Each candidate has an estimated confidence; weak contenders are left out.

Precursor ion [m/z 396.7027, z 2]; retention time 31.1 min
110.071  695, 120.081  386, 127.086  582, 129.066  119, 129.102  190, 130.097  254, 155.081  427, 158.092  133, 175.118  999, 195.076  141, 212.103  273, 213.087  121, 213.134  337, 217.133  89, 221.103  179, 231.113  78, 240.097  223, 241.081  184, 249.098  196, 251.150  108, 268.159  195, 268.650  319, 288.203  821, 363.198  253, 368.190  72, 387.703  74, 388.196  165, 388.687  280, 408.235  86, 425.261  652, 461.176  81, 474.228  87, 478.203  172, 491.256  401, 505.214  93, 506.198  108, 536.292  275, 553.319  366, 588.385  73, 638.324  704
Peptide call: GPFQSTR
Chance of being right: 0.99
PTMs: none | Precursor mass error: -2.2 ppm | Share of listed intensity explained: 37% | Cleavages seen: 5 of 6 | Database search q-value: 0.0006 | Cleavage: one end was not made by the enzyme | Residues the ladder does not order: S5-T6
Marked peaks: 120.081 immonium F, 127.086 a2+, 155.081 b2+, 158.092 y1-NH3+, 175.118 y1+, 363.198 y3+, 368.190 y6++, 474.228 y4-NH3+, 491.256 y4+, 638.324 y5+

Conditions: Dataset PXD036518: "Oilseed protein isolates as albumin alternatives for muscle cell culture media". The sample: organism: Brassica napus; material: rapeseed protein isolate; extract: alkaline extraction, acid precipitation, soluble at pH 7.2, ultrafiltration 3 kDa. The digestion used trypsin. Data were collected with HCD fragmentation on Orbitrap Exploris 480.